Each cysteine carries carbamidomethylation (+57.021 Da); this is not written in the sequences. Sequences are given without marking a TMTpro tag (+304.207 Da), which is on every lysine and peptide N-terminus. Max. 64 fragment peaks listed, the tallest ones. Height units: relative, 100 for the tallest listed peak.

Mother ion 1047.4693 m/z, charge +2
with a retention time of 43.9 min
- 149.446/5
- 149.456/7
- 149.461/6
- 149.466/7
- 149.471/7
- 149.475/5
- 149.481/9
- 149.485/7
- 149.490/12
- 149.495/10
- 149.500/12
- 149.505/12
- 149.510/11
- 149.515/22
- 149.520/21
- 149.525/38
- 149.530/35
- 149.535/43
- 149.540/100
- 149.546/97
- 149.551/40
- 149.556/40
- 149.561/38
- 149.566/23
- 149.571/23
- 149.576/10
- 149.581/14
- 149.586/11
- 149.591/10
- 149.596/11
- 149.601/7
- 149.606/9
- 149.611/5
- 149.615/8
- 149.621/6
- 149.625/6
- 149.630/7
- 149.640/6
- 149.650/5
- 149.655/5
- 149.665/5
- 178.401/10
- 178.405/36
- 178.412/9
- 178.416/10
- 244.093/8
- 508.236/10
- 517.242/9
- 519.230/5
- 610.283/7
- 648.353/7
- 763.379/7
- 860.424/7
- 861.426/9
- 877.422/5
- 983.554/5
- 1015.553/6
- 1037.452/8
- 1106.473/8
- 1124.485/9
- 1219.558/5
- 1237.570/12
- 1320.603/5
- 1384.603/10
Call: DVEDNCSLM[Oxidation]YLNEAT, 80%; alternatively another sequence or form, 20%
Peaks accounted for:
648.353 → b3
763.379 → b4
877.422 → b5
1037.452 → b6
1124.485 → b7
1237.570 → b8
1384.603 → b9
1106.473 → b7-H2O
1219.558 → b8-H2O
1320.603 → b9-CH4SO

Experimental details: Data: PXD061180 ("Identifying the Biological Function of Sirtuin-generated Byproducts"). The origin of the sample is Homo sapiens. Sample details: strain: HCT116; material: cell lysate; extract: soluble fraction after 48-58 °C heat gradient; multiplexed treatments: water control, O-acetyl-ADP-ribose, ADP-ribose, nicotinamide, NAD, AMP (1 mM each). The digestion used trypsin. MS2 spectra: HCD, acquired on Orbitrap Fusion Lumos.